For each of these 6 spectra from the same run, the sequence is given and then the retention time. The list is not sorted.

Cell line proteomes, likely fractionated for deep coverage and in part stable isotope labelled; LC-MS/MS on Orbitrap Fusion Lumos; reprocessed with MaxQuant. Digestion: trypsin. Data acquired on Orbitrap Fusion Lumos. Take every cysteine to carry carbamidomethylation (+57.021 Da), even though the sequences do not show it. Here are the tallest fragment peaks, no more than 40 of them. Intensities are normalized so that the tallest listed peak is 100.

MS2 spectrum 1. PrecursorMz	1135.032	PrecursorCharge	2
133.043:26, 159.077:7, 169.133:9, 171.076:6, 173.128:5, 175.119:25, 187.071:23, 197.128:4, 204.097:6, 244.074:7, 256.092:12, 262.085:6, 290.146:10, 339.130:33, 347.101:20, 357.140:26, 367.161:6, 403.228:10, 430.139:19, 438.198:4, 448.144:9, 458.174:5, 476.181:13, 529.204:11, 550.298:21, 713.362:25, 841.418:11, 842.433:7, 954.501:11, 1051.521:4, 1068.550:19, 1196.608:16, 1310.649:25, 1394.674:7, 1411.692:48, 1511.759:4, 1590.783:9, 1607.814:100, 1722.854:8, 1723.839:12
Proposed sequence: DACTVDPVTNQNLQYFLDR - 0.99
Matched peaks:
- 175.119: y1
- 290.146: y2
- 403.228: y3
- 550.298: y4
- 713.362: y5
- 841.418: y6
- 954.501: y7
- 1068.550: y8
- 1196.608: y9
- 1310.649: y10
- 1411.692: y11
- 1607.814: y13
- 1722.854: y14
- 187.071: b2
- 347.101: b3
- 448.144: b4
- 1051.521: y8-NH3
- 1394.674: y11-NH3
- 1590.783: y13-NH3
- 430.139: b4-H2O
- 529.204: b5-H2O
- 159.077: a2
- 169.133: int(PV-CO)
- 197.128: int(PV)
- 244.074: int(CT-H2O)
- 262.085: int(CT)
- 476.181: int(CTVD)
- 133.043: imm(C(cam))
RT (min): 14.8

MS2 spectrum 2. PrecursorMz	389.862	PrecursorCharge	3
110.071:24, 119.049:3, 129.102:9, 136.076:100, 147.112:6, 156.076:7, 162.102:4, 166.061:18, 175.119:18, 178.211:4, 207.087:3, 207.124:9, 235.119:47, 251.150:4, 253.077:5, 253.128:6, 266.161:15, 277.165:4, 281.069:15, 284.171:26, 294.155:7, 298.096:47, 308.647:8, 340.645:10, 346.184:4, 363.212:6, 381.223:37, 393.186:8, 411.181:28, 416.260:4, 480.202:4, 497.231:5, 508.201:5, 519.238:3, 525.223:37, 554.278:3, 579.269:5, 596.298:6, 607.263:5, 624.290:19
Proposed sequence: CHINVYPHK - 0.99
Matched peaks:
- 147.112: y1
- 284.171: y2
- 381.223: y3
- 298.096: b2
- 411.181: b3
- 525.223: b4
- 624.290: b5
- 129.102: y1-H2O
- 266.161: y2-H2O
- 363.212: y3-H2O
- 508.201: b4-NH3
- 607.263: b5-NH3
- 497.231: a4
- 596.298: a5
- 207.124: int(PH-CO)
- 235.119: int(PH)
- 251.150: int(HI)
- 110.071: imm(H)
- 136.076: imm(Y)
RT (min): 3.6

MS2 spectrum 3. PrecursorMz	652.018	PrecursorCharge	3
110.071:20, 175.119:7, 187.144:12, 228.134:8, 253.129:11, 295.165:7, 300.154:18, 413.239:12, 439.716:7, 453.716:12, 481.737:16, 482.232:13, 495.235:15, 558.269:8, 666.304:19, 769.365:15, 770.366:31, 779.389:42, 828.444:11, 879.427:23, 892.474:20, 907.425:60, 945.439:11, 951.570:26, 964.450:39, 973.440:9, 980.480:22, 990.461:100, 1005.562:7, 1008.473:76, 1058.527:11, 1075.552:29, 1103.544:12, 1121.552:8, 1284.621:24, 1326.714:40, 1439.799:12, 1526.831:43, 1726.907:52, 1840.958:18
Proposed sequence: INAESLPYDERPLPAIR - 0.99
Matched peaks:
- 175.119: y1
- 951.570: y8
- 1326.714: y11
- 1439.799: y12
- 1526.831: y13
- 828.444: y14++
- 1726.907: y15
- 1840.958: y16
- 228.134: b2
RT (min): 10.5

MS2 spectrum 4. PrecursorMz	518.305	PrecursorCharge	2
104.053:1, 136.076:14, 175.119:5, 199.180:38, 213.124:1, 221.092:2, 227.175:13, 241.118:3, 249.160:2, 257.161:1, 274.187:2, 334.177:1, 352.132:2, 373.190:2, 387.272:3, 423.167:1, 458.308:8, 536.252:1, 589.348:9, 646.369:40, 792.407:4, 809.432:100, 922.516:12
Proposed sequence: LLYGMALVR - 0.99
Matched peaks:
- 175.119: y1
- 274.187: y2
- 387.272: y3
- 458.308: y4
- 589.348: y5
- 646.369: y6
- 809.432: y7
- 922.516: y8
- 227.175: b2
- 257.161: y2-NH3
- 792.407: y7-NH3
- 199.180: a2
- 221.092: int(YG)
- 334.177: int(LYG)
- 352.132: int(YGM)
- 373.190: int(GMAL)
- 423.167: int(YGMA)
- 104.053: imm(M)
- 136.076: imm(Y)
RT (min): 12.0

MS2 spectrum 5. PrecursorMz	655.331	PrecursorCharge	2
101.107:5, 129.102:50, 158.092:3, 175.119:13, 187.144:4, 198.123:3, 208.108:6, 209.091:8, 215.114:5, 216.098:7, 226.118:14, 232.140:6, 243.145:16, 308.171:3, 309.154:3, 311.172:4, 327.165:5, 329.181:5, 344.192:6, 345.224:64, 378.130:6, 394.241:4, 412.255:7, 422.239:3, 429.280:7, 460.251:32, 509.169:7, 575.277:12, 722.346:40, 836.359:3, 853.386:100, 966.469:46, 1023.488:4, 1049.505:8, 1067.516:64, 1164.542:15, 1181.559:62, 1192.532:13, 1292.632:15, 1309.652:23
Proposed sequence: KNTIMFDDIGR - 0.99
Matched peaks:
- 175.119: y1
- 232.140: y2
- 345.224: y3
- 460.251: y4
- 575.277: y5
- 722.346: y6
- 853.386: y7
- 966.469: y8
- 1067.516: y9
- 1181.559: y10
- 243.145: b2
- 344.192: b3
- 158.092: y1-NH3
- 215.114: y2-NH3
- 836.359: y7-NH3
- 1049.505: y9-H2O
- 1164.542: y10-NH3
- 226.118: b2-NH3
- 327.165: b3-NH3
- 101.107: a1
- 1309.652: prec
- 216.098: int(NT)
- 311.172: int(NTI-H2O)
- 329.181: int(NTI)
- 378.130: int(FDD)
- 509.169: int(MFDD)
RT (min): 8.3

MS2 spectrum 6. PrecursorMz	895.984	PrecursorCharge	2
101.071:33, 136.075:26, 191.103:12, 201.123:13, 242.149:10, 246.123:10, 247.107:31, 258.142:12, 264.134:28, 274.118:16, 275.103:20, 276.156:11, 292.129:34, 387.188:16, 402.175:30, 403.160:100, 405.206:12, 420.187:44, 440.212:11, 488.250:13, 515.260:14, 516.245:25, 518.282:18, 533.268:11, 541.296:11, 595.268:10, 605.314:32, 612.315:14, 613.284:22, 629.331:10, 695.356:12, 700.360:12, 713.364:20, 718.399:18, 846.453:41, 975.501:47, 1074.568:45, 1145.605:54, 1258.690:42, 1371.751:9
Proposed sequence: QYQILAVEGALSLEEK - 0.99
Matched peaks:
- 276.156: y2
- 518.282: y4
- 605.314: y5
- 718.399: y6
- 846.453: y8
- 975.501: y9
- 488.250: y9++
- 1074.568: y10
- 1145.605: y11
- 1258.690: y12
- 292.129: b2
- 420.187: b3
- 533.268: b4
- 258.142: y2-H2O
- 387.188: y3-H2O
- 274.118: b2-H2O
- 275.103: b2-NH3
- 402.175: b3-H2O
- 403.160: b3-NH3
- 515.260: b4-H2O
- 516.245: b4-NH3
- 629.331: b5-NH3
- 700.360: b6-NH3
- 101.071: a1
- 264.134: a2
- 201.123: int(LS)
- 242.149: int(QI)
- 136.075: imm(Y)
RT (min): 14.2